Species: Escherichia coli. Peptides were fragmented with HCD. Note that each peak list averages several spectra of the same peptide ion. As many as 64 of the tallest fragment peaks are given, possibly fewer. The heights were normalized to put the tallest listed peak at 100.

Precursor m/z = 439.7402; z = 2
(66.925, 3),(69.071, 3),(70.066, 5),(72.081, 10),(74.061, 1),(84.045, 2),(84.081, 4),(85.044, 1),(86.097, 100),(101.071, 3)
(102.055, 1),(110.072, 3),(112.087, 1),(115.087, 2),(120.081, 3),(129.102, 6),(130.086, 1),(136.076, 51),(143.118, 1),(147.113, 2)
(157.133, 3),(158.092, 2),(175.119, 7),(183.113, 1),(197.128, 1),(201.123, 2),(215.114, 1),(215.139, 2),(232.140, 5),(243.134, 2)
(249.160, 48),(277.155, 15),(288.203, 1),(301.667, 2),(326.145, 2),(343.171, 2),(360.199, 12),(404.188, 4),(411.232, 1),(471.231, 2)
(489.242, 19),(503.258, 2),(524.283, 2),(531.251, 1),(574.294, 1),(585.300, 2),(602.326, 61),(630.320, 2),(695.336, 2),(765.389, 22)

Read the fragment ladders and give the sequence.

With a charge of 2+, the precursor at m/z 439.7402 amounts to 877.466 Da as a neutral molecule.

With water plus a proton (19.018) as the starting point, the y ladder from the C-terminus reads:
y1 175.119: +156.101 = R
y2 232.140: +57.021 = G
y3 360.199: +128.059 = Q
y4 489.242: +129.043 = E
y5 602.326: +113.084 = L/I
y6 765.389: +163.063 = Y
The gap from the last y ion to the whole peptide (MH+) is 113.08, which corresponds to L/I

With a calculated mass of 877.466 Da, IYLEQGR is the matched peptide. Telling L from I takes more than these masses.

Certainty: 99%
Marked peaks: 84.05 = immonium E-18, 86.10 = immonium L/I, 101.07 = immonium Q, 102.06 = immonium E, 112.09 = immonium R-17, 136.08 = immonium Y, 158.09 = y1-17, 175.12 = y1, 215.11 = y2-17, 215.14 = LE-28 internal, 232.14 = y2, 243.13 = LE internal, 249.16 = a2, 277.16 = b2, 301.67 = y5(2+), 343.17 = y3-17, 360.20 = y3, 471.23 = y4-18, 489.24 = y4, 585.30 = y5-17, 602.33 = y5, 630.32 = b5-17, 765.39 = y6